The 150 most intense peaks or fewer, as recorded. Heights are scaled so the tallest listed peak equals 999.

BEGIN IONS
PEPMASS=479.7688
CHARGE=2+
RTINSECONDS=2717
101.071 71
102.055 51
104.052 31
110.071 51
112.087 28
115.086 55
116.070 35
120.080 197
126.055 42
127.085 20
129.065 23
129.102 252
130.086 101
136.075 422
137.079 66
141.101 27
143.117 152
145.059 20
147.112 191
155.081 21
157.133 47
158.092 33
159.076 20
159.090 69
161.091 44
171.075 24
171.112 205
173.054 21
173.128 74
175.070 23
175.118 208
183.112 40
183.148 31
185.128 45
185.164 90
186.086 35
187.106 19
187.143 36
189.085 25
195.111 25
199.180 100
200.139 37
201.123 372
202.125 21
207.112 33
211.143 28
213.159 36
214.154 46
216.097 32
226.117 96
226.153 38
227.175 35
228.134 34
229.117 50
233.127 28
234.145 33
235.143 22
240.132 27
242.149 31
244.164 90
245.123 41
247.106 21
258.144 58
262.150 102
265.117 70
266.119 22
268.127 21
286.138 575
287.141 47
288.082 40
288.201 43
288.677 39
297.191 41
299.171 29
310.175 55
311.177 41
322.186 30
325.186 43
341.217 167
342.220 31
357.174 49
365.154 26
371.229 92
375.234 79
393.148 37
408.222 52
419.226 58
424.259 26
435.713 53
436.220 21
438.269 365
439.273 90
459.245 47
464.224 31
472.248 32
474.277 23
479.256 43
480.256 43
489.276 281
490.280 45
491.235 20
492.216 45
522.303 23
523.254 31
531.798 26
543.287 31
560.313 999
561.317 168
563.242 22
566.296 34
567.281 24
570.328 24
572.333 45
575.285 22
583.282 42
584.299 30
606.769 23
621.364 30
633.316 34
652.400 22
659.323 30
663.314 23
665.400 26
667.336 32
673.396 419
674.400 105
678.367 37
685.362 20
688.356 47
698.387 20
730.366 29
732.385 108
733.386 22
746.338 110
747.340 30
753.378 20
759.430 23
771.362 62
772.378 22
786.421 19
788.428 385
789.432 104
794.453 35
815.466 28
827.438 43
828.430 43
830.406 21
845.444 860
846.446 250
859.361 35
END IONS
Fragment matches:
112.087,Imm-R-NH3
143.117,a2
145.059,internal GD-CO
157.133,internal IA-CO
158.092,y1-NH3
171.112,b2
173.054,internal GD
173.128,internal IS-CO
175.118,y1
183.112,internal IS-H2O
185.128,internal IA
186.086,internal AN
200.139,internal NI-CO
201.123,internal IS
202.125,internal IS 13C
228.134,internal NI
229.117,internal DI
245.123,y2-NH3
258.144,a3
262.150,y2
268.127,b3-H2O
286.138,b3
287.141,b3 13C
299.171,internal IAN
357.174,internal GDIA
375.234,y3
472.248,y4-NH3
489.276,y4
490.280,y4 13C
543.287,y5-NH3
560.313,y5
561.317,y5 13C
566.296,b6-H2O
584.299,b6
673.396,y6
674.400,y6 13C
788.428,y7
789.432,y7 13C
827.438,y8-H2O
845.444,y8
846.446,y8 13C
Possible sequences:
1. LGDIANISR, 99%
Modified residues: none
Formula: C40H71N13O14
Calculated monoisotopic mass: 957.5243 Da
Precursor mass error: -1.4 ppm
Explained intensity: 52%
Cleavages seen: 8 of 8
Protein: Transporter, AcrB/D/F family (VC_1757, Q9KR85)
Position in protein: 259-267
Observed mass: 957.523 Da
Residues the ladder does not order: none

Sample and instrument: Taxonomy: Vibrio cholerae O1 biovar El Tor str. N16961. Anti-FLAG co-immunoprecipitation from mid-log LB cultures; SP3 cleanup, reduction, alkylation, trypsin digestion; nanoLC on Acclaim PepMap C18 (50 cm) coupled to Q Exactive Plus; Proteome Discoverer SequestHT search. Sample conditions: material: cell lysate immunoprecipitate; genotype: wild type with SPA-tagged vcdP over-expression plasmid; treatment: anti-FLAG pull-down; medium: LB; time: mid-log phase. Cleavage enzyme: trypsin. MS2 spectra: HCD, acquired on Q Exactive Plus.